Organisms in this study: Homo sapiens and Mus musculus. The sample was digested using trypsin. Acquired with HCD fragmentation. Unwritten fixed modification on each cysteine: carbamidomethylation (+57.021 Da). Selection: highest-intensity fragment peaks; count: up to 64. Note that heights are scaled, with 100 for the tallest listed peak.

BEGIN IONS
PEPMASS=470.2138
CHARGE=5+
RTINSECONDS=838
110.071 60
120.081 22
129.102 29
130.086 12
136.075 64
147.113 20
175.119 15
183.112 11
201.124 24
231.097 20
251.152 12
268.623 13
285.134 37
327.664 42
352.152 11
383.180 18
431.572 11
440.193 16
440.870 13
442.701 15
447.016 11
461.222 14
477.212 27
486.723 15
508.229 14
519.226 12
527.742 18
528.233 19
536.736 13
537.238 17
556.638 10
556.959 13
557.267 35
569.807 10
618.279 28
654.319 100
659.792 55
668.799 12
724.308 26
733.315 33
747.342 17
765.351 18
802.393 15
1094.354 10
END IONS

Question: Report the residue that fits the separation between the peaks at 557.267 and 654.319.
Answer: A residue mass of 97.053, that of proline (P), matches the observed gap of 97.052.

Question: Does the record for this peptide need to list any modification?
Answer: No reportable modification.

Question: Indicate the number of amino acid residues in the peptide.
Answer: Peptide length = 20 residues.

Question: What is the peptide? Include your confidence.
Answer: {"FHNHPNHSTYTEVEPSGHEK": "confident"}

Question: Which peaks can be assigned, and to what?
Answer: 110.07 (imm(H)), 120.08 (imm(F)), 129.10 (y1-H2O), 130.09 (y1-NH3), 136.08 (imm(Y)), 147.11 (y1), 231.10 (internal TE), 268.62 (b4²⁺), 285.13 (b2), 327.66 (y6²⁺), 352.15 (internal STY), 383.18 (y7-H2O²⁺), 442.70 (b7²⁺), 477.21 (b8-H2O²⁺), 527.74 (b9-H2O²⁺), 528.23 (b9-NH3²⁺), 536.74 (b9²⁺), 537.24 (internal PNHST), 557.27 (y5), 618.28 (b10²⁺), 654.32 (y6), 659.79 (b11-H2O²⁺), 668.80 (b11²⁺), 724.31 (b12-H2O²⁺), 733.32 (b12²⁺), 747.34 (b6), 765.35 (y7-H2O)

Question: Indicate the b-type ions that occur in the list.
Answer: b2, b4, b6, b7, b9, b10, b11 and b12.

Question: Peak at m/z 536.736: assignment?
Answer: At m/z 536.736: b9²⁺, corresponding to the first 9 residues (FHNHPNHST), charge 2+.

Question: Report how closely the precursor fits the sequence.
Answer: Theoretical m/z = 470.2156, thus error = -3.7 ppm.

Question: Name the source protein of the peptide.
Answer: Plexin domain-containing protein 1 (Plxdc1, Q91ZV7, Mus musculus), residues 472 to 491.